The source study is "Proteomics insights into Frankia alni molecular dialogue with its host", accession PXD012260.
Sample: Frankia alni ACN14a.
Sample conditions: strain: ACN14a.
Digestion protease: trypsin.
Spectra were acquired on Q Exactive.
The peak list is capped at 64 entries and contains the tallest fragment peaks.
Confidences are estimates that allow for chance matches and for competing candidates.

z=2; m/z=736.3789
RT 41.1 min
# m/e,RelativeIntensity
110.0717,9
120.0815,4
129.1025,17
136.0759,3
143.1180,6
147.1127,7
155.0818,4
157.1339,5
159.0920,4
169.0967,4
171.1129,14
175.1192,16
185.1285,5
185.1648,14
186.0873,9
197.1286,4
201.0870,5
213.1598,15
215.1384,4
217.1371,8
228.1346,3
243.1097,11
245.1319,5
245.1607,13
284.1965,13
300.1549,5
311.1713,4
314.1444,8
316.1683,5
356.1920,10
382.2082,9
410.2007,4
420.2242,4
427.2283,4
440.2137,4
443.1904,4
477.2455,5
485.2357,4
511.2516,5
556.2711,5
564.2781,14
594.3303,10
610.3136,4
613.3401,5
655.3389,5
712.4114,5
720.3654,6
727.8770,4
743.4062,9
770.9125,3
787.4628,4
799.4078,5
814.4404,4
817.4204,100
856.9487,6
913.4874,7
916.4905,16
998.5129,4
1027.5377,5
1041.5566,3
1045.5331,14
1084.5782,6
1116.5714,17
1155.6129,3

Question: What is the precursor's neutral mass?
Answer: By the relation M = (m/z − 1.00728) × 2, M is 1470.743 Da.

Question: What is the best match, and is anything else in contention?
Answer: LGGQAEVPGVSGSWK, 0.99

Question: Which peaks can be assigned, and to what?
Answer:
m/z 147.1127: y1 +K
m/z 420.2242: y3 +SW
m/z 477.2455: y4 +G
m/z 564.2781: y5 +S
m/z 720.3654: y7 +GV
m/z 817.4204: y8 +P
m/z 916.4905: y9 +V
m/z 1045.5331: y10 +E
m/z 1116.5714: y11 +A
m/z 171.1129: b2 +LG
m/z 228.1346: b3 +G
m/z 356.1920: b4 +Q
m/z 427.2283: b5 +A
m/z 556.2711: b6 +E
m/z 655.3389: b7 +V
m/z 129.1025: y1-H2O
m/z 316.1683: y2-NH3
m/z 799.4078: y8-H2O
m/z 410.2007: b5-NH3
m/z 143.1180: a2
m/z 155.0818: int PG
m/z 186.0873: int GQ
m/z 197.1286: int VP
m/z 201.0870: int AE
m/z 243.1097: int GGQ
m/z 300.1549: int AEV
m/z 314.1444: int GGQA
m/z 485.2357: int PGVSGS
m/z 159.0920: W immonium

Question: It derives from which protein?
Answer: Circadian input-output histidine kinase CikA (FRAAL6455, Q0RBV2), residues 122 to 136.

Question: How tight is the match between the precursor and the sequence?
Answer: The theoretical value, m/z 736.3806, yields a relative error of -2.3 ppm.

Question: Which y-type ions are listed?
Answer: y1, y3, y4, y5, y7, y8, y9, y10 and y11.

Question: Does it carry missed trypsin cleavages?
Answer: Zero.